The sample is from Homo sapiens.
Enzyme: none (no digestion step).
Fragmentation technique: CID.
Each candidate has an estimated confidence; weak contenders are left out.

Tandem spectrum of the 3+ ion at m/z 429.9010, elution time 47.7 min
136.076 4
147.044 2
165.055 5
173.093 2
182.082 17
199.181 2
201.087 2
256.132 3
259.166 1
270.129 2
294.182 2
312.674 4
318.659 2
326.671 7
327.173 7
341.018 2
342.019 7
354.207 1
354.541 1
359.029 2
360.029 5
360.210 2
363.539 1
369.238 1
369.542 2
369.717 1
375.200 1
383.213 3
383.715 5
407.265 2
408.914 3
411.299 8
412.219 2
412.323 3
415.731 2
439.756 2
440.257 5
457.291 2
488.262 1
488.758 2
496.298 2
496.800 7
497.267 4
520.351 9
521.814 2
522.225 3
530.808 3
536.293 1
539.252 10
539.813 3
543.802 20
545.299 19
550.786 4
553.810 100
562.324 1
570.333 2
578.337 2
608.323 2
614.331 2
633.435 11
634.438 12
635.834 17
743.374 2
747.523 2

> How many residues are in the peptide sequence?
The peptide has 9 residues.

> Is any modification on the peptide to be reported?
The answer is no.

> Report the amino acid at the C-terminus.
Y = tyrosine.

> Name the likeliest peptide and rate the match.
QRFLERYIY, 98%

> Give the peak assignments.
* 553.810 = b8 2+
* 545.299 = b8-NH3 2+
* 182.082 = y1
* 497.267 = b7 2+
* 136.076 = Imm-Y
* 743.374 = y5
* 614.331 = y4
* 488.758 = b7-NH3 2+
* 488.262 = b7-H2O 2+